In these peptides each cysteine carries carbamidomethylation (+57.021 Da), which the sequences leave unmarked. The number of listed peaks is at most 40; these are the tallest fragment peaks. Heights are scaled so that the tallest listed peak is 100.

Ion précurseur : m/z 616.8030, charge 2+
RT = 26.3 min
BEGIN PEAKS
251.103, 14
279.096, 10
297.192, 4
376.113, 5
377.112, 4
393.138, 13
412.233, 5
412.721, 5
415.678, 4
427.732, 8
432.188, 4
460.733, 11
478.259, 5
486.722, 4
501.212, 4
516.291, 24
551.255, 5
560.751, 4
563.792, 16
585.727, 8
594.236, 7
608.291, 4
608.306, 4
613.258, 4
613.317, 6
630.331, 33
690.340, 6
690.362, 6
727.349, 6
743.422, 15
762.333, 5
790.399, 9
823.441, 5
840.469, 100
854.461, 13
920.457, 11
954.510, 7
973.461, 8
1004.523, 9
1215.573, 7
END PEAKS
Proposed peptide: DYNPLNGGVQR
Posterior probability: 99%
Other candidates: none in contention
Modified residues: none
Formula: C52H81N17O18
Share of listed intensity explained: 56%
From protein: Biofilm formation and stress response factor BsmA (CCNA_03153, A0A0H3CAW2)
Protein positions: 82-92
Measured neutral mass: 1231.591 Da
Residues the ladder does not order: D1-Y2, G7-R11
Labelled peaks: {"251.10": "a2", "279.10": "b2", "376.11": "b3-NH3", "393.14": "b3", "516.29": "y5", "608.29": "parent-NH3 2+", "613.32": "y6-NH3", "630.33": "y6", "743.42": "y7", "823.44": "y8-NH3", "840.47": "y8", "954.51": "y9"}

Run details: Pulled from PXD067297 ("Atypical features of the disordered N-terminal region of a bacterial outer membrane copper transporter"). organism=Caulobacter vibrioides NA1000. Sample details: strain: NA1000; medium: PYE. Digest: trypsin. Analysis was carried out on timsTOF Pro.